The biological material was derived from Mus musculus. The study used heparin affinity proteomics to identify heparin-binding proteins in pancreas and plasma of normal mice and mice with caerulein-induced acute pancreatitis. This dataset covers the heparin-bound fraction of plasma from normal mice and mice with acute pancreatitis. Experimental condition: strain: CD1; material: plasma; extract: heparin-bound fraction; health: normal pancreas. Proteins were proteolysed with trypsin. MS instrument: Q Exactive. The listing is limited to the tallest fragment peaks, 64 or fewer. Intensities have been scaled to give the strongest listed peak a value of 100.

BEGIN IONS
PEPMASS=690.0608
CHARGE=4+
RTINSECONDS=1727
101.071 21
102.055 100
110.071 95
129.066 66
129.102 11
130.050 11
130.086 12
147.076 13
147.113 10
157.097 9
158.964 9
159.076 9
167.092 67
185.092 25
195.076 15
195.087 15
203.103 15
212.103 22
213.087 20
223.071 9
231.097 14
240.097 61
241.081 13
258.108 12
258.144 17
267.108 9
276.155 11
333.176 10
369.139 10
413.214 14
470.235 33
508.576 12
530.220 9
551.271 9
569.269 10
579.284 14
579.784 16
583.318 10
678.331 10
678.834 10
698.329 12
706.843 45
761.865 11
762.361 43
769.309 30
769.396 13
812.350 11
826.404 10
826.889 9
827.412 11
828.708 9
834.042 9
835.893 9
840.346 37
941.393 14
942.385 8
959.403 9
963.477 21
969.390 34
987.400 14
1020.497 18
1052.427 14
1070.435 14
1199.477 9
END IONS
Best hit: EQEERDAETEQGPTHGHGWLH(cam)EK
Est. probability: 0.80
Close rivals: EQEERDAETEQGPTHGH(cam)GWLHEK (0.05)
Organism: Mus musculus; Precursor neutral mass: 2756.214 Da
Peak labels (first sequence): 147.113 y1; 276.155 y2; 470.235 y3; 583.318 y4; 769.396 y5; 963.477 y7; 1020.497 y8; 579.284 y9^2; 678.331 y11^2; 706.843 y12^2; 834.042 y21^3; 258.108 b2; 987.400 b8; 129.102 y1-H2O; 130.086 y1-NH3; 258.144 y2-H2O; 698.329 y12-NH3^2; 761.865 y13-H2O^2; 762.361 y13-NH3^2; 240.097 b2-H2O; 241.081 b2-NH3; 369.139 b3-H2O; 769.309 b6-H2O; 840.346 b7-H2O; 969.390 b8-H2O; 1070.435 b9-H2O; 1199.477 b10-H2O; 102.055 a1; 959.403 a8; 167.092 int(HG-CO); 195.087 int(HG); 203.103 int(ET-CO); 213.087 int(ET-H2O); 231.097 int(ET); 530.220 int(EERD); 551.271 int(GWLH(cam)); 101.071 immonium Q; 110.071 immonium H; 579.784 y9^2 iso1; 678.834 y11^2 iso1